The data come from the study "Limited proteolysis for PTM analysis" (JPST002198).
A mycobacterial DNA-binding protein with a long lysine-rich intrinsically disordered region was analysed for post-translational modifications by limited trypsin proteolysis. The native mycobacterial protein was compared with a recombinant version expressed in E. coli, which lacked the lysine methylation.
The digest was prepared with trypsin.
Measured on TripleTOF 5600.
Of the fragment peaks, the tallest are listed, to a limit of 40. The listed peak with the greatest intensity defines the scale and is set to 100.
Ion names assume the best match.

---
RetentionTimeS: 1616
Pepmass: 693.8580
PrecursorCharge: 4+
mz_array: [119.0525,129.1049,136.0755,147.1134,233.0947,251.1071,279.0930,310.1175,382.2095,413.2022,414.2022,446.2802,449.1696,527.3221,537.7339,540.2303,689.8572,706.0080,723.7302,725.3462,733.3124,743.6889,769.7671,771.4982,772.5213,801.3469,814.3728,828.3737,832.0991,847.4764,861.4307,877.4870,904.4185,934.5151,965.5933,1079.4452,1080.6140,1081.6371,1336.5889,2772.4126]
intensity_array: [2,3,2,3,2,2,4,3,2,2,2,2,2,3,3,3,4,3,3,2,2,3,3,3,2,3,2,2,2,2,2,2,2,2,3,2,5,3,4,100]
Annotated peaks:
136.0755: immonium Y
147.1134: y1
251.1071: a2
279.0930: b2
446.2802: y4
449.1696: b4-H2O
540.2303: b9^2
723.7302: y20^3
733.3124: b13^2
771.4982: y7
832.0991: y23^3
847.4764: y16^2
904.4185: b16^2
965.5933: y9
1079.4452: b9
1080.6140: y10
1336.5889: b12
2772.4126: precursor
Sequences that fit: {"YDSTHGRFDGTVEVKDGHLIVNGKK": "90%"}
Mods: none
Chemical formula: C121H190N36O39
Calculated mass: 2771.3991 Da
Precursor mass error: +1.4 ppm
Bond coverage: 10 of 24
Protein: Glyceraldehyde-3-phosphate dehydrogenase A (gapA, P0A9B4)
Location: 47-71
Organism: Escherichia coli
Order taken from the database: Y1-D2, S3-H5, G6-D9, G10-V12, V14-K15, G17-H18, L19-V21, N22-K24